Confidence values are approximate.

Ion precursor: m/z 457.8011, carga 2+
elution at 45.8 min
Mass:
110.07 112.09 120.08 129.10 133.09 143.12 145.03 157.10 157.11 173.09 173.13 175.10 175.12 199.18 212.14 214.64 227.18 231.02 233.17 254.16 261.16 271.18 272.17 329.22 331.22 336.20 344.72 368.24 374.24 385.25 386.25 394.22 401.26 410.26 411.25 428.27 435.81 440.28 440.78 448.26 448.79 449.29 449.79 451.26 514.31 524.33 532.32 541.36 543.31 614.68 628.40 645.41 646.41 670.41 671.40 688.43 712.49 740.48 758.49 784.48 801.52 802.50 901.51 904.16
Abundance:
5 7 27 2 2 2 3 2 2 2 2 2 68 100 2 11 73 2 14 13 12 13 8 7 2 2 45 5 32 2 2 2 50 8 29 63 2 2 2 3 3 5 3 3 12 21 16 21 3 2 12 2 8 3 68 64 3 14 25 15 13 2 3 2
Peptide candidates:
1) LLFLPRR: about even, 50%
2) LLFIPRR: about even, 50%
Peak labels, assuming the first:
175.12 y1
331.22 y2
428.27 y3
541.36 y4
271.18 y4²⁺
688.43 y5
344.72 y5²⁺
801.52 y6
401.26 y6²⁺
227.18 b2
374.24 b3
740.48 b6
157.11 y1-H2O
410.26 y3-H2O
411.25 y3-NH3
524.33 y4-NH3
671.40 y5-NH3
336.20 y5-NH3²⁺
784.48 y6-NH3
199.18 a2
712.49 a6
448.79 precursor-H2O²⁺
233.17 internal LF-CO
254.16 internal PR
261.16 internal LF
514.31 internal FLPR
112.09 Imm-R-NH3
120.08 Imm-F

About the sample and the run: Organism of origin: Homo sapiens. Cleavage enzyme: trypsin. Fragmented by HCD.